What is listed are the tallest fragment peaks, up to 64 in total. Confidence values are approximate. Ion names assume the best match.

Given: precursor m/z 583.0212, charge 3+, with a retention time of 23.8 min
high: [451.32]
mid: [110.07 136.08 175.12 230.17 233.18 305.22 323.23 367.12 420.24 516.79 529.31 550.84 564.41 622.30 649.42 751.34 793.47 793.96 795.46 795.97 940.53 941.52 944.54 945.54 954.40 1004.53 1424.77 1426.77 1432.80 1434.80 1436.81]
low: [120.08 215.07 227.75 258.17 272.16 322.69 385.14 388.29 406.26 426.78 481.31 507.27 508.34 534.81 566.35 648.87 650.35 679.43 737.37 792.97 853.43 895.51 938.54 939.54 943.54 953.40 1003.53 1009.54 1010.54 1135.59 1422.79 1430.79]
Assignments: y1 = 451.32, y2 = 566.35, y3 = 679.43, y5 = 895.51, y6 = 1010.54, b2++ = 426.78, b4++ = 534.81, b6++ = 648.87, tag ion = 305.22
ID: [TMTpro]-K[TMTpro]DSELDK[TMTpro] (prob. 98%)
Calculated mass: 1746.0345 Da; Precursor mass error: +4.2 ppm; Share of listed intensity explained: 20%; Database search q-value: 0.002; From protein: Protein phosphatase 1B (PPM1B, O75688); Residues: 308-314; Stretches of unproven order: S3-E4

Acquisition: The sample was obtained from Homo sapiens. Sample details: material: cells. Digestion was done with trypsin. Dissociation method: HCD.